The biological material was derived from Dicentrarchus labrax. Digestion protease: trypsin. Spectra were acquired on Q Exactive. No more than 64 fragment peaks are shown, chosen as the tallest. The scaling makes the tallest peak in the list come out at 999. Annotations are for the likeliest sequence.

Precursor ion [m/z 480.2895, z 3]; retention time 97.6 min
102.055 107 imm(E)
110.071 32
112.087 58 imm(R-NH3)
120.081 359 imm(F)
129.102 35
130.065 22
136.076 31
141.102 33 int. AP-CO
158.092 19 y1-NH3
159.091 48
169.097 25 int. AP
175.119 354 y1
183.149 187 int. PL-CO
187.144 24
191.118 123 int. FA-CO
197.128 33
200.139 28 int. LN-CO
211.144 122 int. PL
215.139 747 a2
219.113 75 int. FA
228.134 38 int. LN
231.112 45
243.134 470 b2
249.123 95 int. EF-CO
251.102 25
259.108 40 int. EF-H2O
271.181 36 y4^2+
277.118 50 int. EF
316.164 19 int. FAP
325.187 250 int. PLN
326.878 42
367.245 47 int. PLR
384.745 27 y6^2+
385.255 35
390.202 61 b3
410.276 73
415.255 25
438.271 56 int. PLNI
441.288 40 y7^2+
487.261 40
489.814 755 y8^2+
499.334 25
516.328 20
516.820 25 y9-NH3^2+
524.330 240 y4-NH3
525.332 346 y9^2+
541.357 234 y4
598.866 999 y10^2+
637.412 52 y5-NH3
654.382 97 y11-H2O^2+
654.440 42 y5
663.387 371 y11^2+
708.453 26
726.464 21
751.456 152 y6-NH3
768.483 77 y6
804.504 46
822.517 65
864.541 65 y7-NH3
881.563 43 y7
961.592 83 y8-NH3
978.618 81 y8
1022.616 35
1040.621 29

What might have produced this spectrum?
IEFAPLNIPLRR, near certain, 99%

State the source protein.
Acyltransferase (mogat3a, A0A8P4KJZ7), residues 3 to 14.

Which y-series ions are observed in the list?
y1, y4, y5, y6, y7, y8, y9, y10 and y11.

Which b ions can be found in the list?
b2 and b3.